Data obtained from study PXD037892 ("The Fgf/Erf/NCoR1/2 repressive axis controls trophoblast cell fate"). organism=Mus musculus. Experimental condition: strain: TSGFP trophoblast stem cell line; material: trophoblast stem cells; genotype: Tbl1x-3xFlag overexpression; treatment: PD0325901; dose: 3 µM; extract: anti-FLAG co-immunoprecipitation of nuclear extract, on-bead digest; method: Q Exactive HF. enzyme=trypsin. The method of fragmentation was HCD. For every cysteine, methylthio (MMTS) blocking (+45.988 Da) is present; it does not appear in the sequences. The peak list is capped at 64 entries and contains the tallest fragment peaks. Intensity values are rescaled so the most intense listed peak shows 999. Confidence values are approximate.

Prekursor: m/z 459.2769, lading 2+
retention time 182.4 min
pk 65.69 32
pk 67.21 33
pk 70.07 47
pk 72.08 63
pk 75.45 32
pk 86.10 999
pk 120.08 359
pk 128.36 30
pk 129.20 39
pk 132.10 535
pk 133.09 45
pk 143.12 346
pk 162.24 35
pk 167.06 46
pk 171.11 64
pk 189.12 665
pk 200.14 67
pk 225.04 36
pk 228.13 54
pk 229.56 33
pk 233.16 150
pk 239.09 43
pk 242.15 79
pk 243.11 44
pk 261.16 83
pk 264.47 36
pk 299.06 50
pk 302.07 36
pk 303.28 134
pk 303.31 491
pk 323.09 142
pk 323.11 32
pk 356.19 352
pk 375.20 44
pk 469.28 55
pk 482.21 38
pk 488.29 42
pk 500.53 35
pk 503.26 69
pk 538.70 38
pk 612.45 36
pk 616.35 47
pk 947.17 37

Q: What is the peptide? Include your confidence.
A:
1) LQNIFLGL (prob. 0.99)

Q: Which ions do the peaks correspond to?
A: y1 = 132.10 | y2 = 189.12 | b2 = 242.15 | b3 = 356.19 | b4 = 469.28 | b5 = 616.35 | y2-H2O = 171.11 | NI-CO internal = 200.14 | NI internal = 228.13 | IF-CO internal = 233.16 | QN internal = 243.11 | IF internal = 261.16 | NIF internal = 375.20 | NIFL internal = 488.29 | QNIF internal = 503.26 | imm(L/I) = 86.10 | imm(F) = 120.08

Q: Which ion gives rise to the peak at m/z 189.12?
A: The ion at m/z 189.12 is y2, corresponding to the last 2 residues (GL), charge 1+.